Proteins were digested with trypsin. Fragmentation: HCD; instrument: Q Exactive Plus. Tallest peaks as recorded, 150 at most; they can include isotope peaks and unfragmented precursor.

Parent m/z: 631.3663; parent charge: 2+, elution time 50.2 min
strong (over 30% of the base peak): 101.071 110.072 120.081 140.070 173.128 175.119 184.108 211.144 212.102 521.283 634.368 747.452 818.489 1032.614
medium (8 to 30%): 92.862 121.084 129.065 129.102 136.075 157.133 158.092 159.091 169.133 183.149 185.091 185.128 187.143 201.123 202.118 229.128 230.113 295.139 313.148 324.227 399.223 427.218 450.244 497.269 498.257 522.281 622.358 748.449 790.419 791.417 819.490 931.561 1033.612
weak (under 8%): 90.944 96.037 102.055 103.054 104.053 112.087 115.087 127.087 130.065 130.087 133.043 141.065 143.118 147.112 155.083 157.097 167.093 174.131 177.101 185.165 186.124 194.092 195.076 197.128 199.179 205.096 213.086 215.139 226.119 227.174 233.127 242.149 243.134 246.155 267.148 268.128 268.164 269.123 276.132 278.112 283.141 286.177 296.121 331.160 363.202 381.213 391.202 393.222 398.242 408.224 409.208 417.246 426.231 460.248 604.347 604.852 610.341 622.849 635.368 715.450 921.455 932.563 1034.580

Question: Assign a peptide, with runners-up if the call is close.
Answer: QTTLAILAGFAR
Est. probability: 0.99

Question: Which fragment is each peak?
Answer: y1 +R (175.119) | y2 +A (246.155) | y3 +F (393.222) | y4 +G (450.244) | y5 +A (521.283) | y6 +L (634.368) | y7 +I (747.452) | y8 +A (818.489) | y9 +L (931.561) | y10 +T (1032.614) | b2 +QT (230.113) | b3 +T (331.160) | y1-NH3 (158.092) | y2-NH3 (229.128) | b2-H2O (212.102) | b2-NH3 (213.086) | b3-H2O (313.148) | b4-H2O (426.231) | b4-NH3 (427.218) | b5-H2O (497.269) | b5-NH3 (498.257) | a1 (101.071) | a2 (202.118) | precursor-H2O^2 (622.358) | precursor-NH3^2 (622.849) | internal AG (129.065) | internal LA-CO (157.133) | internal GF-CO (177.101) | internal LA (185.128) | internal TL-CO (187.143) | internal TL-H2O (197.128) | internal IL-CO (199.179) | internal GF (205.096) | internal TL (215.139) | internal IL (227.174) | internal LAG (242.149) | internal TLA-H2O (268.164) | internal AGF (276.132) | internal TLA (286.177) | imm(R-NH3) (112.087) | imm(F) (120.081) | imm(F) 13C (121.084) | y6 13C (635.368) | y7 13C (748.449) | y8 13C (819.490) | y9 13C (932.563) | y10 13C (1033.612)